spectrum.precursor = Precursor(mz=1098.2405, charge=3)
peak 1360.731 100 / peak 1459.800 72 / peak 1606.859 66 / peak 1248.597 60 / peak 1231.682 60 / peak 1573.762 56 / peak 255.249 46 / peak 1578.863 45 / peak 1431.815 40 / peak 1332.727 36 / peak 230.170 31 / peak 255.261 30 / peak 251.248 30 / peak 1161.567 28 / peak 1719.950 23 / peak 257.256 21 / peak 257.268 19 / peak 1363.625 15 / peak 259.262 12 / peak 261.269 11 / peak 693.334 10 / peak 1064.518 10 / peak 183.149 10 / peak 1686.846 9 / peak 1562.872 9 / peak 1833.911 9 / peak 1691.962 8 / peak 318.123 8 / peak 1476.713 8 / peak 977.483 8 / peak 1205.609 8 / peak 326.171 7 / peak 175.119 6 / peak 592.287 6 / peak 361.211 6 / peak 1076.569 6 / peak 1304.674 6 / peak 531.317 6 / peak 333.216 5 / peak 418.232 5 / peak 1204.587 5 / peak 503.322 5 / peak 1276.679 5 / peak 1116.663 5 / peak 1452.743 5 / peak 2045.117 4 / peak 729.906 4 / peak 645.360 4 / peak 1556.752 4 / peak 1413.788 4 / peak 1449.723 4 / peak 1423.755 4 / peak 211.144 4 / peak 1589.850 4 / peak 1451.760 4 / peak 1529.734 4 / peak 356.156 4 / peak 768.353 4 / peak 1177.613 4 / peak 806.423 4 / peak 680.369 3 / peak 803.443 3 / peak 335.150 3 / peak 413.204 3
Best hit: [TMT6plex]-MGLNNK[TMT6plex]DEVFLPLDSPSGNITGTVC[Carbamidomethyl]R, probability 0.99
Explained intensity: 72%
Measured neutral mass: 3291.700 Da
Labelled peaks: 175.119 -> y1+, 335.150 -> y2+, 592.287 -> y5+, 693.334 -> y6+, 806.423 -> y7+, 977.483 -> y9+, 1064.518 -> y10+, 1161.567 -> y11+, 1248.597 -> y12+, 1363.625 -> y13+, 1476.713 -> y14+, 1573.762 -> y15+, 1686.846 -> y16+, 1833.911 -> y17+, 361.211 -> b1+, 418.232 -> b2+, 531.317 -> b3+, 645.360 -> b4+, 1116.663 -> b6+, 1231.682 -> b7+, 1360.731 -> b8+, 1459.800 -> b9+, 1606.859 -> b10+, 1719.950 -> b11+, 2045.117 -> b14+, 318.123 -> y2-NH3+, 1589.850 -> b10-NH3+, 333.216 -> a1+, 503.322 -> a3+, 1332.727 -> a8+, 1578.863 -> a10+, 1691.962 -> a11+, 183.149 -> internal-LP-CO, 211.144 -> internal-LP, 326.171 -> internal-PLD, 356.156 -> internal-PSGN, 413.204 -> internal-PLDS, 230.170 -> intact tag

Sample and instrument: The sample originates from Cyprinodon variegatus. Recorded for this sample: run type: fraction series; material: liver; sex: male; TMT mix: 5 ethinyl estradiol 100 ng/L pools and 5 solvent control (DMSO) pools; time: 7 days exposure. The proteins had been digested by trypsin. For these measurements the instrument was LTQ Orbitrap Elite.